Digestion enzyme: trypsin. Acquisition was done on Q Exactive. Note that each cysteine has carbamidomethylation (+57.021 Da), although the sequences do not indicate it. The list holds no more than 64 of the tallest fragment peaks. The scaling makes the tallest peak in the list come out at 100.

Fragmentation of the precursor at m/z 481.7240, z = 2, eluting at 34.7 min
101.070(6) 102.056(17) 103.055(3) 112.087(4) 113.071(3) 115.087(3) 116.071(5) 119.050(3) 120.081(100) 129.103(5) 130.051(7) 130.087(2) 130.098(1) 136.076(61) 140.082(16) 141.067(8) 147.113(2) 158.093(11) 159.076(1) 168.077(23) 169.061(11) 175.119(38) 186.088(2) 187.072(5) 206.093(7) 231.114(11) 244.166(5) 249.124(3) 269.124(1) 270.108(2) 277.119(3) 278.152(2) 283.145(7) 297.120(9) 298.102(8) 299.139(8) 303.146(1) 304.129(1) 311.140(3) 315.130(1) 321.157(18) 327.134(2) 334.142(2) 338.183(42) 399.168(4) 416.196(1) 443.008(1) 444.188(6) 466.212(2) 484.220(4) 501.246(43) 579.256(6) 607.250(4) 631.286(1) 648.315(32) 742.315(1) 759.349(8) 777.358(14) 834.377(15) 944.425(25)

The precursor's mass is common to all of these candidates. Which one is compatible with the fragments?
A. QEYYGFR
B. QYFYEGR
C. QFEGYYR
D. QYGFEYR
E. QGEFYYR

E: QGEFYYR. Matched b and y ions stand at 2 for A, 2 for B, 4 for C, 3 for D and 8 for E.

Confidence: 99%
Peak identities:
175.119: y1
338.183: y2
501.246: y3
648.315: y4
777.358: y5
834.377: y6
186.088: b2
315.130: b3
321.157: y2-NH3
484.220: y3-NH3
631.286: y4-NH3
759.349: y5-H2O
168.077: b2-H2O
169.061: b2-NH3
297.120: b3-H2O
298.102: b3-NH3
444.188: b4-H2O
607.250: b5-H2O
101.070: a1
158.093: a2
159.076: int GE-CO
187.072: int GE
249.124: int EF-CO
277.119: int EF
283.145: int FY-CO
299.139: int YY-CO
311.140: int FY
327.134: int YY
334.142: int GEF
102.056: imm E
112.087: imm R-NH3
120.081: imm F
136.076: imm Y